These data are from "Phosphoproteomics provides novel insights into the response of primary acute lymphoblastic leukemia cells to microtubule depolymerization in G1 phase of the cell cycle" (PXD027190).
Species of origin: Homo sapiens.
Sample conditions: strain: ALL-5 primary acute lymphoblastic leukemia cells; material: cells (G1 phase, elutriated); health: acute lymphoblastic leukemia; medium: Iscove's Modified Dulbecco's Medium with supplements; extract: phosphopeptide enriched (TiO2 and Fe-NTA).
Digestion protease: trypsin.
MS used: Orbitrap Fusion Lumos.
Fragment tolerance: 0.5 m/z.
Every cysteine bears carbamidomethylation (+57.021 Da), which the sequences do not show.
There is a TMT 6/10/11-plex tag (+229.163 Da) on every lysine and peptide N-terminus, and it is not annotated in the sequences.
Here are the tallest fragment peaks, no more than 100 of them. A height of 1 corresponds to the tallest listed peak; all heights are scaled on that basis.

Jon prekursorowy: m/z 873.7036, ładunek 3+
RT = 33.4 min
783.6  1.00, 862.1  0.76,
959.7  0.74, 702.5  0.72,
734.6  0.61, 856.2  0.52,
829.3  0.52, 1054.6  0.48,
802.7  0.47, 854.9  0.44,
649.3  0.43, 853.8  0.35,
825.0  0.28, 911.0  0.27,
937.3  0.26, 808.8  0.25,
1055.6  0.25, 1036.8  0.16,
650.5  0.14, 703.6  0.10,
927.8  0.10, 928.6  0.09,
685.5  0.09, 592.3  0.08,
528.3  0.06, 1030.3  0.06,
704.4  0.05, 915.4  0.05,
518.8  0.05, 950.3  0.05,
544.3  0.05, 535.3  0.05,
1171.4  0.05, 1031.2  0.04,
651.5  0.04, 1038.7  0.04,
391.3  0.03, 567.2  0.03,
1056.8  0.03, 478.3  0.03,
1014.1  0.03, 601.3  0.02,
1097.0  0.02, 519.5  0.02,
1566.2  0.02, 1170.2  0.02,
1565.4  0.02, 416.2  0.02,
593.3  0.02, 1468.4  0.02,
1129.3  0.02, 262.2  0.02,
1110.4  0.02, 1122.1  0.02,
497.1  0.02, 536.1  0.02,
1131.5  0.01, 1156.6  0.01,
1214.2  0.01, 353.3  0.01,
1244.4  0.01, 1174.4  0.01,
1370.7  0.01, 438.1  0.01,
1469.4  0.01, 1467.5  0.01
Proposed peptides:
- WQGTPGPTPGS(ph)DVDS(ph)VGGGSESR	80%
- WQGTPGPT(ph)PGSDVDS(ph)VGGGSESR	15%
Localization is not certain.
Protein: GEM-interacting protein (GMIP, Q9P107); Location: 411-433
Assigned peaks (first sequence):
262.2 y2+
391.3 y3+
478.3 y4+
535.3 y5+
592.3 y6+
649.3 y7+
915.4 y9+
1565.4 y15+
783.6 y15++
911.0 y18++
959.7 y19++
1038.7 y21++
416.2 b1+
544.3 b2+
601.3 b3+
702.5 b4+
1054.6 b8+
825.0 y16-H2O++
862.1 y18-H3PO4++
950.3 y19-H2O++
937.3 b16-H3PO4++
734.6 y15-H3PO4++ or y14++
927.8 b15-H2O++ or b15-NH3++
593.3 y6+ M+1
650.5 y7+ M+1
703.6 b4+ M+1
1055.6 b8+ M+1
1566.2 y15+ M+1